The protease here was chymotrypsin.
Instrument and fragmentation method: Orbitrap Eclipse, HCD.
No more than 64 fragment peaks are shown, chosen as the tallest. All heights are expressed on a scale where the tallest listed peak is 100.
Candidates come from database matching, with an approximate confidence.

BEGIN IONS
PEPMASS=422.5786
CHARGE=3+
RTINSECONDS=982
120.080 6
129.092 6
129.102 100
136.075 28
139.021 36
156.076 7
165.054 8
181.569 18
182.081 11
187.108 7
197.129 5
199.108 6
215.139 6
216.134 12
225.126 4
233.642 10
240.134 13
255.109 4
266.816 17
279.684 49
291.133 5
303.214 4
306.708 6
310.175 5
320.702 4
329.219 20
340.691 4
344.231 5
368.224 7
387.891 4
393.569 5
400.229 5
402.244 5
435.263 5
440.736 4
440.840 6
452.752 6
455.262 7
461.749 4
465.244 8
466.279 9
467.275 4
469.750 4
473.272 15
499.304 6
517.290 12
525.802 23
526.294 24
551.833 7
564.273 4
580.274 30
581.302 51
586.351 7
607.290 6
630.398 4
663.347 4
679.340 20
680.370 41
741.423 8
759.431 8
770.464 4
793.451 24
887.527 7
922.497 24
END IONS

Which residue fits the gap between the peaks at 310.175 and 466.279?
The step is 156.104; arginine (R) has residue mass 156.101 and matches it.

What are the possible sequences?
SKKEIVDRKY
Probability correct: 99%

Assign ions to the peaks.
182.081 y1 | 310.175 y2 | 466.279 y3 | 233.642 y3 2+ | 581.302 y4 | 680.370 y5 | 340.691 y5 2+ | 793.451 y6 | 922.497 y7 | 461.749 y7 2+ | 525.802 y8 2+ | 393.569 y9 3+ | 216.134 b2 | 344.231 b3 | 473.272 b4 | 586.351 b5 | 225.126 y3-NH3 2+ | 564.273 y4-NH3 | 663.347 y5-NH3 | 452.752 y7-H2O 2+ | 517.290 y8-NH3 2+ | 199.108 b2-NH3 | 455.262 b4-H2O | 400.229 int DRK | 136.075 immonium Y